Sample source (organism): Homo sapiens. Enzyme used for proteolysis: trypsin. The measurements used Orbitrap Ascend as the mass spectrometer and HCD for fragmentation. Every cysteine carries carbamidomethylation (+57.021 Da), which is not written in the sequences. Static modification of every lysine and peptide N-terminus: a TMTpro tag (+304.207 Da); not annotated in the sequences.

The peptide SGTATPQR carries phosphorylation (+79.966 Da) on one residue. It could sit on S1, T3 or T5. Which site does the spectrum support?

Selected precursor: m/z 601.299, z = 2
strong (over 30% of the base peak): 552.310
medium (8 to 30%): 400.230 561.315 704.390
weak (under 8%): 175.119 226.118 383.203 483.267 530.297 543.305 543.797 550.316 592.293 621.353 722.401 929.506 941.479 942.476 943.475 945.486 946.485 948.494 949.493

T5, not T3, is consistent with b3+ at 550.316 and b4+ at 621.353. The evidence from b3+ at 550.316 and b4+ at 621.353 fits T5 and not S1. T5 bears the modification, and the peptide is SGTAT[+79.9663]PQR.

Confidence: very strong
Peaks accounted for:
  175.119 y1+
  400.230 y3+
  550.316 b3+
  621.353 b4+
  383.203 y3-NH3+
  483.267 y4-H3PO4+
  704.390 b5-H3PO4+
  929.506 b7-H3PO4+
  552.310 precursor-H3PO4++
  592.293 precursor-H2O++
  226.118 internal-PQ